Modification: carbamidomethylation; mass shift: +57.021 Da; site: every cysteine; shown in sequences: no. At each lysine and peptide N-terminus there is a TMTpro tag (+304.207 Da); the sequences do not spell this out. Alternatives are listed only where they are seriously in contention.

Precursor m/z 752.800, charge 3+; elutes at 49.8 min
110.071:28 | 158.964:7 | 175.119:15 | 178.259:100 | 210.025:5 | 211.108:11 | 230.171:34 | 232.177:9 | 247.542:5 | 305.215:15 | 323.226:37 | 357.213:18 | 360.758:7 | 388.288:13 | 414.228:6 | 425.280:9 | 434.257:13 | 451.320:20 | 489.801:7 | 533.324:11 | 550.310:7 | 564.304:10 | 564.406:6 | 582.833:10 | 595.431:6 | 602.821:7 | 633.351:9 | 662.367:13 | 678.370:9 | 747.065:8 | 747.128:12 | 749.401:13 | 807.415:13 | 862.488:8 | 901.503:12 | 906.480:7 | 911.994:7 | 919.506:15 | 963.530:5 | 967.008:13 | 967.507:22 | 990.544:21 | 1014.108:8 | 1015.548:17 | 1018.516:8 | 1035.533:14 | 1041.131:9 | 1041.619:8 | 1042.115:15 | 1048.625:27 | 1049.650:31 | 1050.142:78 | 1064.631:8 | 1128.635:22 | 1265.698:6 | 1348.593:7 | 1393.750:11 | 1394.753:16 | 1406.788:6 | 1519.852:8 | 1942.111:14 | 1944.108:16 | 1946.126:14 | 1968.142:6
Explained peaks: 451.320 y1+, 305.215 intact tag, 747.128 precursor-NH3+++, 582.833 y7++, 425.280 y4++, 489.801 y5++, 360.758 y3++, 564.406 y2+, 1406.788 y9+
First choice: KLLEGEEERLK (strong)
Modified residues: only the fixed ones
Chemical formula: C82[13C]21H177N19[15N]6O29
Theoretical neutral mass: 2255.3671 Da
Bonds covered: 7 of 10

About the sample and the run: The analysed material came from Mus musculus. Conditions of this sample: material: heart. The proteins underwent trypsin digestion. Acquisition details: instrument Orbitrap Fusion Lumos, fragmentation HCD.